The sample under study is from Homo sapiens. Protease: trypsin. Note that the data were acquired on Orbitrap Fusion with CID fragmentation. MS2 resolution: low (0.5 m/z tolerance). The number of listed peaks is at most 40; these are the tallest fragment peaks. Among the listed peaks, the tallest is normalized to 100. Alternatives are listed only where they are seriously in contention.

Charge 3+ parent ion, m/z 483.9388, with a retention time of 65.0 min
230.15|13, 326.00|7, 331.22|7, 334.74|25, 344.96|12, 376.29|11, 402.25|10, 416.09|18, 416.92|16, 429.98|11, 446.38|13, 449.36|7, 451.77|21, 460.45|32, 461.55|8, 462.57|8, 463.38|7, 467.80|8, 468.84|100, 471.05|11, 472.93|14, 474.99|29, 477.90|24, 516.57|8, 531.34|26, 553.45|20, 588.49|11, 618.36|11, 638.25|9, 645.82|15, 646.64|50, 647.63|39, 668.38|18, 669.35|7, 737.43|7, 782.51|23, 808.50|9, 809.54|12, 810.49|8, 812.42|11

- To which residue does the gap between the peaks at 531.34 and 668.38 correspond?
  The spacing comes out at 137.04. That corresponds to histidine (H), residue mass 137.06.

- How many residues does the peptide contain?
  It contains 12 residues.

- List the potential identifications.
  (+229.16)-TPGPSLHADAVR
Confidence: secure, 99%

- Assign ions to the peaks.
  331.22 b1
334.74 y6^2+
460.45 b7^2+
531.34 y5
553.45 b9^2+
638.25 b11^2+
668.38 y6
782.51 b6

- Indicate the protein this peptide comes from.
  Protocadherin gamma-C3 (PCDHGC3, Q9UN70), residues 737 to 748.

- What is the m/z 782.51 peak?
  m/z 782.51 = b6; the first 6 residues (TPGPSL), charge 1+.

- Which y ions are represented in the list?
  y5 and y6.